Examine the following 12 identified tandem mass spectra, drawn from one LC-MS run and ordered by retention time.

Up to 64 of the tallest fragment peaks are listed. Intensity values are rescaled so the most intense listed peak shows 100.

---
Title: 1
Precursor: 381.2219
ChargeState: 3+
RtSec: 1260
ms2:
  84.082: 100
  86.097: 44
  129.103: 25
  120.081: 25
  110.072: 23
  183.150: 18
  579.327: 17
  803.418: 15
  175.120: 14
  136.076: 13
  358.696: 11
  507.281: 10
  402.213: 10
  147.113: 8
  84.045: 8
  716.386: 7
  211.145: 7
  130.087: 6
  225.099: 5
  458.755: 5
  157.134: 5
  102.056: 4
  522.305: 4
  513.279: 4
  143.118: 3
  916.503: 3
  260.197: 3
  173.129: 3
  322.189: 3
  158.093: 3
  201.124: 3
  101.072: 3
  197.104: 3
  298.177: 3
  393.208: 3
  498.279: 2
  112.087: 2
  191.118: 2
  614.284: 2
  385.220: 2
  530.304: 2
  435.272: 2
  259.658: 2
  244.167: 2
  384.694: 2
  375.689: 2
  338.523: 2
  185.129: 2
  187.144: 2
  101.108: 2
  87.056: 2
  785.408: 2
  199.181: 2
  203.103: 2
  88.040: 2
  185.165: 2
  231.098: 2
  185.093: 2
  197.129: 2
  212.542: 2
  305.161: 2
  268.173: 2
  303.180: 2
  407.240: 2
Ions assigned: 175.12 [y1], 322.19 [y2], 435.27 [y3], 522.31 [y4], 579.33 [y5], 716.39 [y6], 358.70 [y6++], 803.42 [y7], 402.21 [y7++], 916.50 [y8], 458.76 [y8++], 507.28 [y9++], 338.52 [y9+++], 158.09 [y1-NH3], 305.16 [y2-NH3], 785.41 [y7-H2O], 393.21 [y7-H2O++], 498.28 [y9-H2O++], 101.11 [a1], 173.13 [int LS-CO], 183.15 [int PL-CO], 197.10 [int SH-CO], 201.12 [int LS], 211.15 [int PL], 225.10 [int SH], 298.18 [int PLS], 84.08 [imm K-NH3], 86.10 [imm L/I], 110.07 [imm H], 112.09 [imm R-NH3], 120.08 [imm F]
Peptide: KPLSHGSIFR
Match confidence: secure
Elemental formula: C52H84N16O13
Calculated mass: 1140.6404 Da
Cleavages seen: 9 of 9

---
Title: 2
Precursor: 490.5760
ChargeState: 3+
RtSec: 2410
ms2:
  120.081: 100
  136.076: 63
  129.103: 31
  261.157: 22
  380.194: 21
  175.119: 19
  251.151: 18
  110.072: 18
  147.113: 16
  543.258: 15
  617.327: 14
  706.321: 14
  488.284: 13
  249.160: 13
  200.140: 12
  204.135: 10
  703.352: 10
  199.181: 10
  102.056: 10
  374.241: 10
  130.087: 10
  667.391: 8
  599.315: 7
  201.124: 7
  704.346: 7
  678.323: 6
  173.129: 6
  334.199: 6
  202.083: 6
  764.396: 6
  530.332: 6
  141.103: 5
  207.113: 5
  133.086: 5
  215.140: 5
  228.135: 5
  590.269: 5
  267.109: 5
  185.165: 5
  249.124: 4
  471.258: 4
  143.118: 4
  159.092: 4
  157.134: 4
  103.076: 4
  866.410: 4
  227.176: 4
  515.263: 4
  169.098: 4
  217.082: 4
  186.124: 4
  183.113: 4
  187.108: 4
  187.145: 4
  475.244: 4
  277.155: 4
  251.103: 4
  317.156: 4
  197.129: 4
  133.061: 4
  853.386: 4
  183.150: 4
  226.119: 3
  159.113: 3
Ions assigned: 147.11 [y1], 204.14 [y2], 261.16 [y3], 374.24 [y4], 488.28 [y5], 617.33 [y6], 764.40 [y7], 251.15 [b2], 380.19 [b3], 543.26 [b4], 706.32 [b5], 853.39 [b6], 129.10 [y1-H2O], 130.09 [y1-NH3], 186.12 [y2-H2O], 187.11 [y2-NH3], 471.26 [y5-NH3], 599.32 [y6-H2O], 515.26 [a4], 678.32 [a5], 200.14 [int NL-CO], 228.14 [int NL], 267.11 [int HE], 102.06 [imm E], 110.07 [imm H], 120.08 [imm F], 136.08 [imm Y]
Peptide: LHEYYFENLGGK
Match confidence: secure
Elemental formula: C69H96N16O20
Calculated mass: 1468.6987 Da
Cleavages seen: 10 of 11

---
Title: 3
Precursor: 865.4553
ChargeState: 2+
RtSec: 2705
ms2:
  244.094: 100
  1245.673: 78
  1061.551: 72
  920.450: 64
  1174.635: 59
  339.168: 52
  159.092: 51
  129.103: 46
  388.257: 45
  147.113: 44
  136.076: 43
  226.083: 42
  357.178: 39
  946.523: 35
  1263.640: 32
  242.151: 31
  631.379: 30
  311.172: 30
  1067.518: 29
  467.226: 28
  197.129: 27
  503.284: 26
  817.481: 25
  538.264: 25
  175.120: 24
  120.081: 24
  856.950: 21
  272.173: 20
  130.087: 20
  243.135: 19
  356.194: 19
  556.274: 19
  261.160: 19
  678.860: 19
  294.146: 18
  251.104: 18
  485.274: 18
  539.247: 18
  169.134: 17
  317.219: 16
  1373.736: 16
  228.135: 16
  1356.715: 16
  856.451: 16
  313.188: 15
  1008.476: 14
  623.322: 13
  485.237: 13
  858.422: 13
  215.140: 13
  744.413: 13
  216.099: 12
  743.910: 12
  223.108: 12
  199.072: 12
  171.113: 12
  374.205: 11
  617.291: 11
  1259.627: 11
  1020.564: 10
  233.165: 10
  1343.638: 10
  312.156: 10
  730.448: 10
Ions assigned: 147.11 [y1], 317.22 [y3], 388.26 [y4], 503.28 [y5], 631.38 [y6], 730.45 [y7], 817.48 [y8], 946.52 [y9], 1061.55 [y10], 1174.64 [y11], 1245.67 [y12], 1373.74 [y13], 743.91 [y14++], 244.09 [b2], 357.18 [b3], 485.24 [b4], 556.27 [b5], 129.10 [y1-H2O], 130.09 [y1-NH3], 485.27 [y5-H2O], 1356.72 [y13-NH3], 678.86 [y13-NH3++], 226.08 [b2-H2O], 339.17 [b3-H2O], 467.23 [b4-H2O], 538.26 [b5-H2O], 539.25 [b5-NH3], 216.10 [a2], 856.45 [precursor-H2O++], 171.11 [int GL], 228.14 [int NL], 242.15 [int LQ], 313.19 [int LQA], 356.19 [int NLQ], 744.41 [y14++ iso1], 856.95 [precursor-H2O++ iso1]
Peptide: ENLQALDESVKDAGLK
Match confidence: secure
Elemental formula: C73H124N20O28
Calculated mass: 1728.8894 Da
Cleavages seen: 13 of 15

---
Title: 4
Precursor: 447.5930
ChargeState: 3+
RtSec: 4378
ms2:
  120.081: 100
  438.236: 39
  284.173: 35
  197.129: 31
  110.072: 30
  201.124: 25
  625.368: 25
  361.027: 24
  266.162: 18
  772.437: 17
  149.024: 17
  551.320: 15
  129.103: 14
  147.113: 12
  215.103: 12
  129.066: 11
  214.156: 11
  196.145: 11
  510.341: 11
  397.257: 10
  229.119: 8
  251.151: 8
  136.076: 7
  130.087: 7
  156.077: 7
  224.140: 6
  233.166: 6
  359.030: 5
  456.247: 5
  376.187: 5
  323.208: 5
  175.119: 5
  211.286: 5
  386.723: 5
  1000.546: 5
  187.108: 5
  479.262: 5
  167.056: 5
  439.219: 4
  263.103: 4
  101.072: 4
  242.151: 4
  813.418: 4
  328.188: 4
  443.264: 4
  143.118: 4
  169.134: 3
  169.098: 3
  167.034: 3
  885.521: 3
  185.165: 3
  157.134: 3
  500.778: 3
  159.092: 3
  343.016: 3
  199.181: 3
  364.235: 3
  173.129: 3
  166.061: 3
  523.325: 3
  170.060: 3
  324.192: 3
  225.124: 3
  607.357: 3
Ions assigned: 147.11 [y1], 284.17 [y2], 397.26 [y3], 510.34 [y4], 625.37 [y5], 772.44 [y6], 386.72 [y6++], 885.52 [y7], 443.26 [y7++], 1000.55 [y8], 500.78 [y8++], 242.15 [b2], 456.25 [b4], 129.10 [y1-H2O], 130.09 [y1-NH3], 266.16 [y2-H2O], 607.36 [y5-H2O], 224.14 [b2-H2O], 225.12 [b2-NH3], 323.21 [b3-H2O], 324.19 [b3-NH3], 438.24 [b4-H2O], 439.22 [b4-NH3], 551.32 [b5-H2O], 813.42 [b7-H2O], 101.07 [a1], 214.16 [a2], 187.11 [int VD-CO], 201.12 [int DL-CO], 215.10 [int VD], 229.12 [int DL], 251.15 [int IH], 263.10 [int FD], 328.19 [int IVD], 364.24 [int LIH], 376.19 [int DLF], 479.26 [int DLIH], 110.07 [imm H], 120.08 [imm F]
Peptide: QIVDLFDLIHK
Match confidence: secure
Elemental formula: C63H101N15O17
Calculated mass: 1339.7500 Da
Cleavages seen: 9 of 10

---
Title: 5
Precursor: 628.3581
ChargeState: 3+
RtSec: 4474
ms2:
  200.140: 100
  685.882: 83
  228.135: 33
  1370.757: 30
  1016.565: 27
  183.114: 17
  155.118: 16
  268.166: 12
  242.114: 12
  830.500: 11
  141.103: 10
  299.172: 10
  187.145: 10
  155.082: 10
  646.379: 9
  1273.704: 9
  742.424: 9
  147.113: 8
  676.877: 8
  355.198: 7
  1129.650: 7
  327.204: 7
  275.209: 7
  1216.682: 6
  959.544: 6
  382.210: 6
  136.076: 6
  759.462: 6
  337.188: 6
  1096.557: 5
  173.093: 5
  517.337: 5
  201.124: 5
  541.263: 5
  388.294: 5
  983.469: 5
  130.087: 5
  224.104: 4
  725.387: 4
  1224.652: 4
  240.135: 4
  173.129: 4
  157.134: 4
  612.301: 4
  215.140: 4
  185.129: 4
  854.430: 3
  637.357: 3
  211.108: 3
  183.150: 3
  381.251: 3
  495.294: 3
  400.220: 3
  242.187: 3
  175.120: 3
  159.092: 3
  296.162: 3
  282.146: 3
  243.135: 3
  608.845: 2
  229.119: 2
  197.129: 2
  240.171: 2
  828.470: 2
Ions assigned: 147.11 [y1], 275.21 [y2], 388.29 [y3], 517.34 [y4], 646.38 [y5], 759.46 [y6], 830.50 [y7], 959.54 [y8], 1016.57 [y9], 1129.65 [y10], 1216.68 [y11], 608.85 [y11++], 1273.70 [y12], 637.36 [y12++], 1370.76 [y13], 685.88 [y13++], 742.42 [y14++], 828.47 [y16++], 228.14 [b2], 299.17 [b3], 400.22 [b4], 130.09 [y1-NH3], 676.88 [y13-H2O++], 211.11 [b2-NH3], 282.15 [b3-NH3], 382.21 [b4-H2O], 495.29 [b5-H2O], 200.14 [a2], 155.08 [int PG], 157.13 [int IA-CO], 173.09 [int AT], 173.13 [int SL-CO], 183.11 [int SL-H2O], 185.13 [int IA], 187.15 [int TL-CO], 197.13 [int TL-H2O], 201.12 [int SL], 215.14 [int TL], 224.10 [int PGS-H2O], 242.11 [int PGS], 242.19 [int LK], 243.14 [int IE], 268.17 [int LPG], 355.20 [int LPGS], 541.26 [int PGSLGE]
Peptide: NIATLPGSLGEAIEELKK
Match confidence: secure
Elemental formula: C83H143N21O28
Calculated mass: 1882.0411 Da
Cleavages seen: 16 of 17

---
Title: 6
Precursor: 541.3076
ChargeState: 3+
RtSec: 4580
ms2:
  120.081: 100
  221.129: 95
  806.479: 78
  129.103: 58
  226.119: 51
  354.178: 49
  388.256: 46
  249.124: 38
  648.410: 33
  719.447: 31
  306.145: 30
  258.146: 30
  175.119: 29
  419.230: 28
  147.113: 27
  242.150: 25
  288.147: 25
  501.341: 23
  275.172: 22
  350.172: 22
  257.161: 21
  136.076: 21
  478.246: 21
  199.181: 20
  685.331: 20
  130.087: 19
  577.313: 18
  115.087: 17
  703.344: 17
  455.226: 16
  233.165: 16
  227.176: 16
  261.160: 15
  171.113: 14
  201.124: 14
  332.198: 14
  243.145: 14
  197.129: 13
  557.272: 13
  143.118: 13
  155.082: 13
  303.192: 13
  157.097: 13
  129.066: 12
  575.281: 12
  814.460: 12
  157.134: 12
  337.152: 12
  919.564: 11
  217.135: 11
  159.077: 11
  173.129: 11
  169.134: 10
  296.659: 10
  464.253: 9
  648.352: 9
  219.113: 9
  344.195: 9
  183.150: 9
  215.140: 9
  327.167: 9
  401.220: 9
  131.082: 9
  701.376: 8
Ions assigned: 147.11 [y1], 275.17 [y2], 388.26 [y3], 501.34 [y4], 648.41 [y5], 719.45 [y6], 806.48 [y7], 919.56 [y8], 249.12 [b2], 350.17 [b3], 575.28 [b5], 703.34 [b6], 129.10 [y1-H2O], 130.09 [y1-NH3], 257.16 [y2-H2O], 258.15 [y2-NH3], 557.27 [b5-H2O], 685.33 [b6-H2O], 221.13 [a2], 131.08 [int SA-CO], 159.08 [int SA], 173.13 [int IS-CO], 199.18 [int IL-CO], 201.12 [int IS], 219.11 [int AF], 226.12 [int PQ], 227.18 [int IL], 233.17 [int FI-CO], 242.15 [int QI], 261.16 [int FI], 306.15 [int SAF], 327.17 [int TPQ], 332.20 [int AFI], 354.18 [int PQQ], 419.23 [int ISAF], 455.23 [int TPQQ], 120.08 [imm F]
Peptide: TFTPQQISAFILQK
Match confidence: secure
Elemental formula: C76H120N18O21
Calculated mass: 1620.8875 Da
Cleavages seen: 11 of 13

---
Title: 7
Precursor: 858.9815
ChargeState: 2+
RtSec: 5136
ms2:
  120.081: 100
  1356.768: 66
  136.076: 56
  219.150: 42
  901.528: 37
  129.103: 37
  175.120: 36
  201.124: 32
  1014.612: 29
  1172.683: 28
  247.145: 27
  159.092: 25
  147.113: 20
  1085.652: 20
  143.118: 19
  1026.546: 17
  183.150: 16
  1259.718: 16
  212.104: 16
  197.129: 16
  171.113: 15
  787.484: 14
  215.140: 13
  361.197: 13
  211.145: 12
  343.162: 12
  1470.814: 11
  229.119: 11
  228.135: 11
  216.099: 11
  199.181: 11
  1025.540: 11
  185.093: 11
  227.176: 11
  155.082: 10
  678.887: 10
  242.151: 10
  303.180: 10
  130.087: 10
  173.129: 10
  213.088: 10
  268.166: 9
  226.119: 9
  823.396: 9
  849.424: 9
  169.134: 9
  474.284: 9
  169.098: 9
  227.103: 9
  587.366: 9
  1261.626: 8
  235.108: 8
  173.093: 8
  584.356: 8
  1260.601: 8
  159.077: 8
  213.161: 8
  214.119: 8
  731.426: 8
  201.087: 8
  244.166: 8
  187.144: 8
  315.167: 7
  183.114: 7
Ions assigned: 175.12 [y1], 361.20 [y2], 474.28 [y3], 587.37 [y4], 787.48 [y6], 901.53 [y7], 1014.61 [y8], 1085.65 [y9], 1356.77 [b13], 315.17 [int INS], 136.08 [imm Y], 159.09 [imm W]
Peptide: YVNPSAAINSLLIWR
Match confidence: probable
Elemental formula: C80H125N21O21
Calculated mass: 1715.9359 Da
Cleavages seen: 8 of 14

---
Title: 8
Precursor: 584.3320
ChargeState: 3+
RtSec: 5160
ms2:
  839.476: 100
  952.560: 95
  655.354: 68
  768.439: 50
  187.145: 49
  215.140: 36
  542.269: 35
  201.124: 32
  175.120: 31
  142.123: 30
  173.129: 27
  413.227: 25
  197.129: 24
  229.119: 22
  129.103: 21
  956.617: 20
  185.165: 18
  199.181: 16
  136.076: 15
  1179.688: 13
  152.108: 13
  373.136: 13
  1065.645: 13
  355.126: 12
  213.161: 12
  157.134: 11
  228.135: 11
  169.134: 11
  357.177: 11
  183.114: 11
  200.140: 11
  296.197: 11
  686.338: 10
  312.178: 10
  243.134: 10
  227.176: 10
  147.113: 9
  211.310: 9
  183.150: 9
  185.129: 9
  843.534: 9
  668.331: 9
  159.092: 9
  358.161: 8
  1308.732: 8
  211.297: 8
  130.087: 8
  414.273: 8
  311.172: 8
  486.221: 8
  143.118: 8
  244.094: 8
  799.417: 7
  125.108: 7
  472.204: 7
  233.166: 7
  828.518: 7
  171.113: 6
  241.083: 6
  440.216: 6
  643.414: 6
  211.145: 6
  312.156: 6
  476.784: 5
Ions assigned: 175.12 [y1], 312.18 [y2], 413.23 [y3], 542.27 [y4], 655.35 [y5], 768.44 [y6], 839.48 [y7], 952.56 [y8], 476.78 [y8++], 1065.65 [y9], 1179.69 [y10], 1308.73 [y11], 215.14 [b2], 686.34 [b6], 799.42 [b7], 197.13 [b2-H2O], 296.20 [b3-H2O], 668.33 [b6-H2O], 187.15 [a2], 157.13 [int LA-CO], 173.13 [int TV-CO], 183.11 [int TV-H2O], 185.13 [int LA], 199.18 [int IL-CO], 200.14 [int NI-CO], 201.12 [int TV], 227.18 [int IL], 228.14 [int NI], 229.12 [int VE], 243.13 [int LE], 244.09 [int EN], 355.13 [int EEN-H2O], 357.18 [int ENI], 358.16 [int VEE], 373.14 [int EEN], 472.20 [int VEEN], 486.22 [int EENI]
Peptide: LTVEENILAILETHR
Match confidence: secure
Elemental formula: C77H131N21O25
Calculated mass: 1749.9625 Da
Cleavages seen: 12 of 14

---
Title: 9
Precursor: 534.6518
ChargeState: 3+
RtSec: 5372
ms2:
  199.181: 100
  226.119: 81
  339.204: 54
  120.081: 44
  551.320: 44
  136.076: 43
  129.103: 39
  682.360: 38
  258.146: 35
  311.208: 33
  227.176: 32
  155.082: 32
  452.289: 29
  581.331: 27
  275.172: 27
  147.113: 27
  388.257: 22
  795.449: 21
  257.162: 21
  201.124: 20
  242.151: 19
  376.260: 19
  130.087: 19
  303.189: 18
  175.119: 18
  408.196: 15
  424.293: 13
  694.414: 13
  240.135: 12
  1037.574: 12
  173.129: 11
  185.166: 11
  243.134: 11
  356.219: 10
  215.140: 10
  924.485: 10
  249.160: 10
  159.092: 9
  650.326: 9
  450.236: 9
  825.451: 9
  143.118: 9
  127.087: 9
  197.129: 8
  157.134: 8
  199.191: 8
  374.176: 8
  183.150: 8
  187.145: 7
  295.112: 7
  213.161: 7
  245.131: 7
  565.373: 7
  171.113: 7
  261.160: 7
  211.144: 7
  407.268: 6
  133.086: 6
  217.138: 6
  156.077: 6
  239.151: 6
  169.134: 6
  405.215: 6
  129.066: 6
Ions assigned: 147.11 [y1], 275.17 [y2], 388.26 [y3], 551.32 [y4], 682.36 [y5], 795.45 [y6], 924.49 [y7], 1037.57 [y8], 227.18 [b2], 452.29 [b5], 565.37 [b6], 129.10 [y1-H2O], 130.09 [y1-NH3], 257.16 [y2-H2O], 258.15 [y2-NH3], 199.18 [a2], 424.29 [a5], 226.12 [int PGA], 242.15 [int GAL], 339.20 [int IPGA], 356.22 [int LLE], 374.18 [int ELM], 405.22 [int YIQ], 408.20 [int LMY], 581.33 [int PGALLE], 136.08 [imm Y]
Peptide: LIPGALLELMYIQK
Match confidence: secure
Elemental formula: C76H128N16O19S
Calculated mass: 1600.9262 Da
Cleavages seen: 10 of 13

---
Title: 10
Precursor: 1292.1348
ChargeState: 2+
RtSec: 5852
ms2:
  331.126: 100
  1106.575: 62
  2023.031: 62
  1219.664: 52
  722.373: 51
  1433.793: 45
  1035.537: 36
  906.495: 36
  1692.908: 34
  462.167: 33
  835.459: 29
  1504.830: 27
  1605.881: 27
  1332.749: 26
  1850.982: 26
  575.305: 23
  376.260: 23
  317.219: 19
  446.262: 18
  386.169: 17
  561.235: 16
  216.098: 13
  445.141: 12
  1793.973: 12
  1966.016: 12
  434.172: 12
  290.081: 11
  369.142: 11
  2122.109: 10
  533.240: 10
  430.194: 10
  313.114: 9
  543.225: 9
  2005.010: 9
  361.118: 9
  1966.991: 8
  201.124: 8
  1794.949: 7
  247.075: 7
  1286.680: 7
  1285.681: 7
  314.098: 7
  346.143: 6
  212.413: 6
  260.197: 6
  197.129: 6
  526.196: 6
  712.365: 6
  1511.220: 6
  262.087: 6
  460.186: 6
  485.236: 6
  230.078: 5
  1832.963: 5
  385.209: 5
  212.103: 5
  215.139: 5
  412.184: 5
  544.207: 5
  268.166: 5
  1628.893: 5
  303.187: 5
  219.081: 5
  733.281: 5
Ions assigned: 260.20 [y2], 317.22 [y3], 446.26 [y4], 575.31 [y5], 722.37 [y6], 835.46 [y7], 906.50 [y8], 1035.54 [y9], 1106.58 [y10], 1219.66 [y11], 1332.75 [y12], 1433.79 [y13], 1504.83 [y14], 1605.88 [y15], 1692.91 [y16], 1793.97 [y17], 1850.98 [y18], 1966.02 [y19], 2023.03 [y20], 2122.11 [y21], 216.10 [b2], 331.13 [b3], 462.17 [b4], 561.24 [b5], 733.28 [b7], 1832.96 [y18-H2O], 2005.01 [y20-H2O], 313.11 [b3-H2O], 314.10 [b3-NH3], 445.14 [b4-NH3], 543.23 [b5-H2O], 544.21 [b5-NH3], 434.17 [a4], 533.24 [a5], 197.13 [int TL-H2O], 215.14 [int TL], 219.08 [int DM-CO], 230.08 [int ND], 247.08 [int DM], 346.14 [int DMV], 361.12 [int NDM], 385.21 [int LAEA], 460.19 [int NDMV]
Peptide: TNDMVGDGTSTATLLAEAIFEEGLK
Match confidence: secure
Elemental formula: C110H179N27O42S
Calculated mass: 2582.2422 Da
Cleavages seen: 22 of 24

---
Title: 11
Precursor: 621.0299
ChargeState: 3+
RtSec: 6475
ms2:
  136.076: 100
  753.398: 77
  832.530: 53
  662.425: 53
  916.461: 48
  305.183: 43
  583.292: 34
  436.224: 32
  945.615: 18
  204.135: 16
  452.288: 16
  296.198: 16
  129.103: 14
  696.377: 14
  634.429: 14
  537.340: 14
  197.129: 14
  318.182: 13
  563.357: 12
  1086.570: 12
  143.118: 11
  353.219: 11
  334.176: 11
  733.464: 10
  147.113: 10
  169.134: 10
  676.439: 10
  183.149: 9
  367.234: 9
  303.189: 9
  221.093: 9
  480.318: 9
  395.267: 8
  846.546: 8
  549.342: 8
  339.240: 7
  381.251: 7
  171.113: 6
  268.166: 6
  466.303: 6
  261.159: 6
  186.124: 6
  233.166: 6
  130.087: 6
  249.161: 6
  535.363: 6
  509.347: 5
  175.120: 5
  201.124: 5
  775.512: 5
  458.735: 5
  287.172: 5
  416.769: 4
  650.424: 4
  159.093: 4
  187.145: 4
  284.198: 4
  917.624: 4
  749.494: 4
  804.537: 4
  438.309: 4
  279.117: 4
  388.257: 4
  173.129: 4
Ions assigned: 147.11 [y1], 204.14 [y2], 305.18 [y3], 436.22 [y4], 583.29 [y5], 696.38 [y6], 753.40 [y7], 916.46 [y8], 458.74 [y8++], 1086.57 [y10], 197.13 [b2], 296.20 [b3], 395.27 [b4], 452.29 [b5], 549.34 [b6], 662.43 [b7], 775.51 [b8], 832.53 [b9], 945.62 [b10], 129.10 [y1-H2O], 130.09 [y1-NH3], 186.12 [y2-H2O], 287.17 [y3-H2O], 169.13 [a2], 634.43 [a7], 804.54 [a9], 917.62 [a10], 143.12 [int LG-CO], 171.11 [int LG], 221.09 [int YG], 233.17 [int LF-CO], 261.16 [int LF], 268.17 [int GPI], 279.12 [int FM], 284.20 [int ILG], 318.18 [int GLF], 334.18 [int GLY], 353.22 [int PVVG], 367.23 [int VGPI], 381.25 [int GPIL], 563.36 [int PVVGPI], 136.08 [imm Y]
Peptide: VPVVGPILGLYGLFMTGK
Match confidence: secure
Elemental formula: C90H145N19O21S
Calculated mass: 1860.0583 Da
Cleavages seen: 16 of 17

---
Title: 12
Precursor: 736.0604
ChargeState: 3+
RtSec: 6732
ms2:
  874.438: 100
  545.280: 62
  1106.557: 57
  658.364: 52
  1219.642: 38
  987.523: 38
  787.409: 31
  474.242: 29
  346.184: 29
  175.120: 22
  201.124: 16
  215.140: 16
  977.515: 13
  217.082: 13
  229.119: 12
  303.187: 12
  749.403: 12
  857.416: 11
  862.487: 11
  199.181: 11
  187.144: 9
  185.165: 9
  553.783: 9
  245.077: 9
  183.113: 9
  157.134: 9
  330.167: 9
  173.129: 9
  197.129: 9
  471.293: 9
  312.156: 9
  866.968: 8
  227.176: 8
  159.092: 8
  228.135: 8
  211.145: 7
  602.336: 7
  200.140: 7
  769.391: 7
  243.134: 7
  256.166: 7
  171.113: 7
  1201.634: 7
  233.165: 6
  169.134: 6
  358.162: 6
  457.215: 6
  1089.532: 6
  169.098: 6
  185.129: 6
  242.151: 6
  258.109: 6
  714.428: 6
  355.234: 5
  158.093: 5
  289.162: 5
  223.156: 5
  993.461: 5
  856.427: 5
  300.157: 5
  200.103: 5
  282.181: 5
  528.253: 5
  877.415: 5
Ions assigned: 175.12 [y1], 289.16 [y2], 346.18 [y3], 474.24 [y4], 545.28 [y5], 658.36 [y6], 787.41 [y7], 874.44 [y8], 987.52 [y9], 471.29 [b4], 602.34 [b5], 749.40 [b6], 862.49 [b7], 977.52 [b8], 1106.56 [b9], 553.78 [b9++], 1219.64 [b10], 866.97 [b15++], 158.09 [y1-NH3], 457.22 [y4-NH3], 528.25 [y5-NH3], 769.39 [y7-H2O], 856.43 [y8-H2O], 857.42 [y8-NH3], 1089.53 [b9-NH3], 1201.63 [b10-H2O], 157.13 [int LA-CO], 173.13 [int IS-CO], 183.11 [int IS-H2O], 185.13 [int LA], 187.14 [int TI-CO], 197.13 [int TI-H2O], 199.18 [int II-CO], 200.10 [int AQ], 201.12 [int IS], 215.14 [int TI], 217.08 [int SE], 227.18 [int II], 229.12 [int LD], 242.15 [int IQ], 243.13 [int EI], 245.08 [int DE], 312.16 [int ISE-H2O], 330.17 [int ISE], 358.16 [int LDE]
Peptide: KTIQMFLDEIISELAQGNR
Match confidence: secure
Elemental formula: C96H160N26O31S
Calculated mass: 2205.1464 Da
Cleavages seen: 15 of 18

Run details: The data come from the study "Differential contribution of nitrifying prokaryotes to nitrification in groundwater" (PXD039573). The sample: material: groundwater filter biomass (0.2 µm); setting: karstic carbonate rock aquifer groundwater; extract: phenol-chloroform protein extract, in-gel tryptic digest. Enzymatic digestion was performed using trypsin. Tandem mass spectra were obtained on Q Exactive HF by means of HCD fragmentation.